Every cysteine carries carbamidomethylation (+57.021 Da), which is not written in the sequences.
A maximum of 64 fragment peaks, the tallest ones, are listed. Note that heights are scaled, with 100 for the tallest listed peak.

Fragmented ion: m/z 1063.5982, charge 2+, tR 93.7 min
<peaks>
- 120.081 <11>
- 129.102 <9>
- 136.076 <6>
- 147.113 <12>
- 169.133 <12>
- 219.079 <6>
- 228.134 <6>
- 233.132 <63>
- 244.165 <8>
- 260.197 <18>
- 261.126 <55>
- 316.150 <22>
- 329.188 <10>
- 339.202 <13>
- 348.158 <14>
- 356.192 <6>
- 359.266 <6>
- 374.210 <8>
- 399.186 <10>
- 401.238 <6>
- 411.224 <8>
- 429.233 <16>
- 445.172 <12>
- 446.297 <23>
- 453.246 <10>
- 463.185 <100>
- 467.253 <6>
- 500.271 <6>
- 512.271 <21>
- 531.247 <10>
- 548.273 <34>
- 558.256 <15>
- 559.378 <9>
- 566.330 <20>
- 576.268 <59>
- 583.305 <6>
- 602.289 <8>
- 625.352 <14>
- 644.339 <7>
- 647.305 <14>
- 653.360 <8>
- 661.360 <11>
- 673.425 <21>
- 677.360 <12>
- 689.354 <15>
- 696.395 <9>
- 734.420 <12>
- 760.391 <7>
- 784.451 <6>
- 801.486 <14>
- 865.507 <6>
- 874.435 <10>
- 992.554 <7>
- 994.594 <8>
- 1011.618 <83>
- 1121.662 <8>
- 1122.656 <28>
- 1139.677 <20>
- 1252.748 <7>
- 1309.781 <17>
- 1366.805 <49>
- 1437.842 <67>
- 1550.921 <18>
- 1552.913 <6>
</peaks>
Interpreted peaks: 129.102 y1-H2O, 147.113 y1, 228.134 NL internal, 233.132 a2, 260.197 y2, 261.126 b2, 316.150 ISD internal, 339.202 IQP internal, 348.158 b3, 356.192 LQN internal, 359.266 y3, 399.186 b4-CH4SO, 429.233 ISDL internal, 445.172 b4-H2O, 446.297 y4, 453.246 PLQN internal, 463.185 b4, 512.271 b5-CH4SO, 548.273 a5, 558.256 b5-H2O, 559.378 y5, 566.330 PLQNL internal, 576.268 b5, 625.352 b6-CH4SO, 653.360 PLQNLS internal, 661.360 a6, 673.425 y6, 689.354 b6, 696.395 b7-CH4SO, 760.391 b7, 784.451 y7-NH3, 801.486 y7, 874.435 b9, 994.594 y9-NH3, 1011.618 y9, 1121.662 y10-H2O, 1122.656 y10-NH3, 1139.677 y10, 1309.781 y12, 1366.805 y13, 1437.842 y14, 1550.921 y15
Match: M(ox)ISDLIAGGIQPLQNLSVLK (very strong, 99%)
Precursor error: +0.1 ppm
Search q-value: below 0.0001
Protein match: Maleylacetoacetate isomerase (GSTZ1, O43708)
Taxon: Homo sapiens
Residues whose order the peaks leave open: M1-I2, P12-L13

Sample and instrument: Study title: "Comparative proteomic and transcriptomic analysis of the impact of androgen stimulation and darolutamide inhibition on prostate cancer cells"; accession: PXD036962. Source species: Homo sapiens. The sample: strain: VCaP; material: prostate cancer cell line. The peptides come from proteins digested with trypsin. Setup: Q Exactive Plus, HCD.